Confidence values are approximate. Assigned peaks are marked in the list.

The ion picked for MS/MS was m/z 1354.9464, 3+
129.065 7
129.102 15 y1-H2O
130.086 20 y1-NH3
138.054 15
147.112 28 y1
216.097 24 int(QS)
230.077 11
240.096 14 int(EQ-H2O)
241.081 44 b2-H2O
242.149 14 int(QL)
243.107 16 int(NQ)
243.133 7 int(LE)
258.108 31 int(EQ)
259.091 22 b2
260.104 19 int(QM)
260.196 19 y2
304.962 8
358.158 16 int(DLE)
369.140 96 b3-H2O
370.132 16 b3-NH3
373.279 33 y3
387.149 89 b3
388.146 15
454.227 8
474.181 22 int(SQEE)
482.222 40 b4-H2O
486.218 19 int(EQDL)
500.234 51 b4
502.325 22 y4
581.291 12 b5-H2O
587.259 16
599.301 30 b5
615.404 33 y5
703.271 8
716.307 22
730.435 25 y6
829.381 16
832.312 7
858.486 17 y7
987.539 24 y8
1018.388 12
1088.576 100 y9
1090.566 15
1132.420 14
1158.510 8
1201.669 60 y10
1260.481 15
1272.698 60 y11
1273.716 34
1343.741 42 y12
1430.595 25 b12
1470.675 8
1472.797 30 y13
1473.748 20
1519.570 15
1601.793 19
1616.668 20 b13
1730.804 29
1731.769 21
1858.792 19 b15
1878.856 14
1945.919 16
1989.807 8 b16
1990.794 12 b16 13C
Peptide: EEQLVSFDSHEEWNQMQSQEEEAAITEQDLELIK (confidence 0.99)
Modifications: none
Bonds covered: 21 of 33
Protein match: Syntaxin-12 (Stx12, Q9ER00)
Protein's organism: Mus musculus
Precursor neutral mass: 4061.817 Da

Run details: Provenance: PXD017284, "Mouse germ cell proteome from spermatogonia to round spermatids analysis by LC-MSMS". The material is from Mus musculus. Sample conditions: material: male germ cells; fraction: fraction 1. The digest was prepared with trypsin. Note that the data were acquired on Q Exactive HF with HCD fragmentation.